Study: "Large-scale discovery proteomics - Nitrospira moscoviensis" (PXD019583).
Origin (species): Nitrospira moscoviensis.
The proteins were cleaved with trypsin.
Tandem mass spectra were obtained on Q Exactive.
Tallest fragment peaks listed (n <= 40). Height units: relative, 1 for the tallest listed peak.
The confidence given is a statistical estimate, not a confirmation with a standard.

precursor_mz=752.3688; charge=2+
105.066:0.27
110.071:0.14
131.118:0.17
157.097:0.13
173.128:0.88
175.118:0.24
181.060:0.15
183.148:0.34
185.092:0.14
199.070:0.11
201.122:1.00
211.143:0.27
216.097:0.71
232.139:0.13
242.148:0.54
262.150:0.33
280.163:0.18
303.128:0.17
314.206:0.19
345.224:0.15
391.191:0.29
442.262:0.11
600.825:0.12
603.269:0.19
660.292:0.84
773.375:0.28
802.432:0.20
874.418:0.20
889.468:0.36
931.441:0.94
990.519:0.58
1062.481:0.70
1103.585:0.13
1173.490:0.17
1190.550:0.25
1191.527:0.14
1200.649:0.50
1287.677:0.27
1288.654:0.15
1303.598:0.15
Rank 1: TVIQMGTIGPDESR, strong, 90%
Modified residues: none; Precursor error: -11.2 ppm; Cleavages seen: 11 of 13; Source protein: 3-hydroxyacid dehydrogenase (NITMOv2_4821, A0A0K2GK06); Position in protein: 87-100; Precursor neutral mass: 1502.723 Da
Explained peaks: a2 (173.13); y1 (175.12); b2 (201.12); internal IQ (242.15); y2 (262.15); b3 (314.21); y3 (391.19); b4 (442.26); y5 (603.27); y6 (660.29); y7 (773.38); y8 (874.42); y9 (931.44); y10 (1062.48); y11 (1190.55)